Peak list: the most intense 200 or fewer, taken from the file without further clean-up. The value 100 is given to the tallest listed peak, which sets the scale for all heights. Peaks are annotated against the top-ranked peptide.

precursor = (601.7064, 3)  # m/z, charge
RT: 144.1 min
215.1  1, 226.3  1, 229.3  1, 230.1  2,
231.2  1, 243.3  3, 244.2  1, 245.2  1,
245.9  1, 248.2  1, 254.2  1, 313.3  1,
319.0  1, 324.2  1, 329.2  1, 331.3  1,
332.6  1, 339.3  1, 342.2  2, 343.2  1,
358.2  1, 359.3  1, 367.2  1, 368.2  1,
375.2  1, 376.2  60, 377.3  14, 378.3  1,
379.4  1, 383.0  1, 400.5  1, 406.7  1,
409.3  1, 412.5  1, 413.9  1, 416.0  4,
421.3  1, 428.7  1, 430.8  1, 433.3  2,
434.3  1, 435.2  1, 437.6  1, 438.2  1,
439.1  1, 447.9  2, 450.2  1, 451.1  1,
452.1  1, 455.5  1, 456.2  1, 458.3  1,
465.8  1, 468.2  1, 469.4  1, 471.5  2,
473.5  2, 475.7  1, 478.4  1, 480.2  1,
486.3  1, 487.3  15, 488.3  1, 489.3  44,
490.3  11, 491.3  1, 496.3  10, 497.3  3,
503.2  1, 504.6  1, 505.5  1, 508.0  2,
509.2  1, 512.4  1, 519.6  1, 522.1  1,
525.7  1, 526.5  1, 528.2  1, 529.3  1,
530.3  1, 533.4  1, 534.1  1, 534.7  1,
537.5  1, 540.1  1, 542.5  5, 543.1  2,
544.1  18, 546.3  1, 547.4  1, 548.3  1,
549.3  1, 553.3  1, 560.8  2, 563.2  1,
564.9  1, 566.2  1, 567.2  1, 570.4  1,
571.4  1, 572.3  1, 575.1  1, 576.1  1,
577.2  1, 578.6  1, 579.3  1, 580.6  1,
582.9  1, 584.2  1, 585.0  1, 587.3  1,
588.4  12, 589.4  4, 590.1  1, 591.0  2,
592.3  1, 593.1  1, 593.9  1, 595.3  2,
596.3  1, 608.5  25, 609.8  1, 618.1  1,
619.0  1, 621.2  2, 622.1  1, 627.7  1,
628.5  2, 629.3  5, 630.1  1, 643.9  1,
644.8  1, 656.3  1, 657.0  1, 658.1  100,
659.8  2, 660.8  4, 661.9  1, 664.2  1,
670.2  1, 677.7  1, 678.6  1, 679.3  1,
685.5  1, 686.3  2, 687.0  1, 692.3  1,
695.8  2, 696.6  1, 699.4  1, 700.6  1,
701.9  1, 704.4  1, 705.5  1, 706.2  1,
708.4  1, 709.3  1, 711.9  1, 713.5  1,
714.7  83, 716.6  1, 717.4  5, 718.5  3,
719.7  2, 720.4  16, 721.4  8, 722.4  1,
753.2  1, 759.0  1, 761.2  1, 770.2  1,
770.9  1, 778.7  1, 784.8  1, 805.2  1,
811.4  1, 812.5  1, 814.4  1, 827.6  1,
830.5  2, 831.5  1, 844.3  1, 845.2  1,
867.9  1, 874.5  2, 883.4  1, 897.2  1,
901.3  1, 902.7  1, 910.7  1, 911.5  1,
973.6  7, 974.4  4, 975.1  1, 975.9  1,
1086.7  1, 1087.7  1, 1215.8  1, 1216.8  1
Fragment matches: y(1) (376.2), y(2) (489.3), y(3) (588.4), y(4) (717.4), y(5)^2+ (416.0), y(8)^2+ (542.5), b(4) (720.4), b(6) (874.5), b(7) (973.6), b(7)^2+ (487.3), b(8)^2+ (544.1), b(9)^2+ (608.5), b(10)^2+ (658.1), b(11)^2+ (714.7), y(1) 13C (377.3), y(2) 13C (490.3), y(3) 13C (589.4), y(4) 13C (718.5), b(4) 13C (721.4), b(7) 13C (974.4)
Call: (+229.16)-VEYVPGVLEVLK(+229.16), confident, 99%
Modifications: a TMT 6/10/11-plex tag on the N-terminus and a TMT 6/10/11-plex tag on K12 | Molecular formula: C80[13C]8H145N15[15N]2O22 | Precursor error: +0.8 ppm | Matched intensity: 74% | Cleavages seen: 7 of 11 | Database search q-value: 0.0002 | Observed mass: 1802.097 Da | Order not fixed by the main ion series: V1-V4, P5-G6

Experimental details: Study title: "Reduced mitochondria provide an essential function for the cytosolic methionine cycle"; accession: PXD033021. Taxon: Paratrimastix pyriformis. Cleaved with trypsin. Instrument used: Orbitrap Fusion. Fragmentation used: CID. Fragment m/z values are accurate only to about 0.5.